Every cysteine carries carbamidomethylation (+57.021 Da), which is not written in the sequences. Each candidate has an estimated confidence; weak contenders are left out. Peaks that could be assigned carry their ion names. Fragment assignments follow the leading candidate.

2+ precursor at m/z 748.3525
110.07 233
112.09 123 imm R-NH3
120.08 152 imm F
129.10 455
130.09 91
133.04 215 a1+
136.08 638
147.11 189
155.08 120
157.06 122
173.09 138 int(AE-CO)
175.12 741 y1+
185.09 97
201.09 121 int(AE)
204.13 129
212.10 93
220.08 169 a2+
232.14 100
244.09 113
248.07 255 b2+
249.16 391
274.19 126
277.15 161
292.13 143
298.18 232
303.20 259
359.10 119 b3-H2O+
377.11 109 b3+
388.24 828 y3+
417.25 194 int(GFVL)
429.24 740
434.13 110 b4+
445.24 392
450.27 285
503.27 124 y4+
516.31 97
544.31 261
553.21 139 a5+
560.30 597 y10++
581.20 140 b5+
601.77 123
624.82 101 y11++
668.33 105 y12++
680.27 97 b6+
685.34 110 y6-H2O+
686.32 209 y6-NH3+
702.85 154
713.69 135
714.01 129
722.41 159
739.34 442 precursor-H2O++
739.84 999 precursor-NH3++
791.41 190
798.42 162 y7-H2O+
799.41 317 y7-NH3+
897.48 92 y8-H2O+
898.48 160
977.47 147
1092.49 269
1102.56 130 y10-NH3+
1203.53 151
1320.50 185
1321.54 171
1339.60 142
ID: CSEGFVLAEDGRR
P(correct): 99%
Mass error: +1.3 ppm | Share of listed intensity explained: 48% | Bonds covered: 9 of 12 | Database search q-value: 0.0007 | Protein: Matrilin-2 (MATN2, O00339) | Protein positions: 633-645 | Taxon: Homo sapiens | Residues the ladder does not order: L7-E9, G11-R12

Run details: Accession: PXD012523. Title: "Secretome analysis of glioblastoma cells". Biological source: Homo sapiens. The sample: strain: LN308 glioblastoma cell line; material: conditioned medium (secretome); medium: serum-free DMEM; extract: ethanol-precipitated proteins, tryptic digest. Cleavage enzyme: trypsin. Which instrument and fragmentation? Q Exactive and HCD.